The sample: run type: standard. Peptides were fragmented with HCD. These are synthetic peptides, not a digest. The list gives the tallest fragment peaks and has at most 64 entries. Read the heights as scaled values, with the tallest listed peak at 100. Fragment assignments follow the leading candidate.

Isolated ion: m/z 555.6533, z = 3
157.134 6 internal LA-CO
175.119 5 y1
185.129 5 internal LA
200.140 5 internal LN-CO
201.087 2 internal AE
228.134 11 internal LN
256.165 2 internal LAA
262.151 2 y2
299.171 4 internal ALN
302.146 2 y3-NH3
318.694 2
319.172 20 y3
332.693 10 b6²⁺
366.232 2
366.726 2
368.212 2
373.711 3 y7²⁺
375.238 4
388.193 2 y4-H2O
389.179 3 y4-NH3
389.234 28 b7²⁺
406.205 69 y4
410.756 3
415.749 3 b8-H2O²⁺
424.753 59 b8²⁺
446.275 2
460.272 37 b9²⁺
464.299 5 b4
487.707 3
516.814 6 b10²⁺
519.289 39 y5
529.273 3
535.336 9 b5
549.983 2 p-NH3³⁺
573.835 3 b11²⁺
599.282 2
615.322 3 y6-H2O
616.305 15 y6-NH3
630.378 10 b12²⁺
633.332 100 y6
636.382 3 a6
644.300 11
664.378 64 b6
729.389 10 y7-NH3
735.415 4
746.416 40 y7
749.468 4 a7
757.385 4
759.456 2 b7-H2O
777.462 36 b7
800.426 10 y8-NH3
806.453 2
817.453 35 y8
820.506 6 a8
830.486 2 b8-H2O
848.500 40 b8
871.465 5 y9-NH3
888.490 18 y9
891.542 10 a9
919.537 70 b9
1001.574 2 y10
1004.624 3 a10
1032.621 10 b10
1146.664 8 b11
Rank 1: RPPLAELAALNLSGSR, near certain
Modifications: none
Calculated monoisotopic mass: 1663.9370 Da
Matched intensity: 95%
Backbone bonds with an ion: 12 of 15